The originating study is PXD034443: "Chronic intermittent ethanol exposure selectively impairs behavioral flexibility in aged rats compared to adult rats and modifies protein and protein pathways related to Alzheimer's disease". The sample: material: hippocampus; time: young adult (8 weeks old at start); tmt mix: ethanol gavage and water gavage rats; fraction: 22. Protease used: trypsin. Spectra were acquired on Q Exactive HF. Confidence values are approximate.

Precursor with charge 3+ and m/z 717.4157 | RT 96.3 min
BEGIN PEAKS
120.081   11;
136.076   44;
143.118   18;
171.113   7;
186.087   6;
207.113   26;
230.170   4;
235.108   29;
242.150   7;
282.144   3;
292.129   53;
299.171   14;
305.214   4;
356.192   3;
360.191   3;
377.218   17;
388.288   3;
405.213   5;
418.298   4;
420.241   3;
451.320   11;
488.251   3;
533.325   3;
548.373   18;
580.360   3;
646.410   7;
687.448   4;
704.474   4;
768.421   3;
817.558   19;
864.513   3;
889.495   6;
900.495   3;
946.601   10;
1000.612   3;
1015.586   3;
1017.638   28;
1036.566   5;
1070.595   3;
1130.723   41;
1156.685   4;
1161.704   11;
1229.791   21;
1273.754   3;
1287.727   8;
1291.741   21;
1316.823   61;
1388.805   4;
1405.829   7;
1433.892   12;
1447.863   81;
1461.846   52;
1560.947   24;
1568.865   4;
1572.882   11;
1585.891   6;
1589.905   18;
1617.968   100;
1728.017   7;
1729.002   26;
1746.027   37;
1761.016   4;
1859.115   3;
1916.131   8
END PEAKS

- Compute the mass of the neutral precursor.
  By the relation M = (m/z − 1.00728) × 3, M is 2149.225 Da.

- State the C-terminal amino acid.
  The residue is lysine (K).

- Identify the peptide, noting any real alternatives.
  YAGLQGLMSVLAEIRPK[+304.2071]
Est. probability: 99%

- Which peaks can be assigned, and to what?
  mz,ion
136.076,imm Y
143.118,int(GL-CO)
171.113,int(GL)
186.087,int(QG)
207.113,a2+
235.108,b2+
242.150,int(LQ)
292.129,b3+
299.171,int(GLQ)
305.214,whole tag
356.192,int(GLQG)
377.218,a4+
405.213,b4+
451.320,y1+
548.373,y2+
687.448,y3-NH3+
704.474,y3+
817.558,y4+
864.513,y13-H2O++
946.601,y5+
1000.612,y6-NH3+
1017.638,y6+
1130.723,y7+
1229.791,y8+
1316.823,y9+
1447.863,y10+
1560.947,y11+
1617.968,y12+
1728.017,y13-H2O+
1729.002,y13-NH3+
1746.027,y13+
1859.115,y14+
1916.131,y15+

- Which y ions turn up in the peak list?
  y1, y2, y3, y4, y5, y6, y7, y8, y9, y10, y11, y12, y13, y14 and y15.

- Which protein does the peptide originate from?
  Glycogen debranching enzyme (Agl, A6HVA9), residues 933 to 949.

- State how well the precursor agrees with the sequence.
  The theoretical m/z is 717.4157, which gives an error of -0.1 ppm.

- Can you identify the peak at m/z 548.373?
  The identity of the m/z 548.373 peak is y2+: the last 2 residues (PK), charge 1+.